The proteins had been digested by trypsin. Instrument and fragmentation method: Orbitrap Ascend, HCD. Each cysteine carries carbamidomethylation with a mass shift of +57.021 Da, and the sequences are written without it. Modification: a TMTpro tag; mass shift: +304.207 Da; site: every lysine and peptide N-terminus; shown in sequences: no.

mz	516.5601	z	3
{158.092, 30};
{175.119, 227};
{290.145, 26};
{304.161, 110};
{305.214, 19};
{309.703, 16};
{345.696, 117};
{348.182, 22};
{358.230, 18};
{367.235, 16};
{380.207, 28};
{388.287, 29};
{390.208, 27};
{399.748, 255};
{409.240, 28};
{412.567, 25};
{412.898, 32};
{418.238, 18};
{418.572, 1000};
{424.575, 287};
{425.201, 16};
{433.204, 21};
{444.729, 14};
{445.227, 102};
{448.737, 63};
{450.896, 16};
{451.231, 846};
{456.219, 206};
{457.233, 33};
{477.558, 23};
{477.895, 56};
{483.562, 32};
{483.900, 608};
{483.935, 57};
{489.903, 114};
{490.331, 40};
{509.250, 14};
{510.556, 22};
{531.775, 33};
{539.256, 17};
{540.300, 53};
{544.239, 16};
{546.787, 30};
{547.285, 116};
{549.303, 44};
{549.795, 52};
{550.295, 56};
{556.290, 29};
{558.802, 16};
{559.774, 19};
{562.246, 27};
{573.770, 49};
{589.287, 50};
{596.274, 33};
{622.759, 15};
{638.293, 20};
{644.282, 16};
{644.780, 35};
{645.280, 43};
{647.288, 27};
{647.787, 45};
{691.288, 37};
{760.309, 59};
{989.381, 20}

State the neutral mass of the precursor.
With 1.00728 as the proton mass, (m/z − 1.00728) × 3 = 1546.658 Da.

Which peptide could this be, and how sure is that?
RNDS(ph)EEEER (confidence 99%)

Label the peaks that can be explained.
158.09 [y1-NH3+]; 175.12 [y1+]; 304.16 [y2+]; 305.21 [cleaved tag]; 345.70 [b3++]; 380.21 [b4-H3PO4++]; 433.20 [y3+]; 444.73 [b5-H3PO4++]; 483.90 [precursor-H3PO4+++]; 509.25 [b6-H3PO4++]; 510.56 [precursor-H2O+++]; 544.24 [y4-H2O+]; 562.25 [y4+]; 573.77 [b7-H3PO4++]; 622.76 [b7++]; 638.29 [b8-H3PO4++]; 691.29 [y5+]; 760.31 [y6-H3PO4+]; 989.38 [y8-H3PO4+]

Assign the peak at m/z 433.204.
The annotation at m/z 433.204 is y3+, which stands for the last 3 residues (EER), charge 1+.

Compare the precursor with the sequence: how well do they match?
Referenced to the computed m/z of 516.5601, the error is 0.0 ppm.

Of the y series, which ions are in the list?
y1, y2, y3, y4 and y5.

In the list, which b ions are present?
b3 and b7.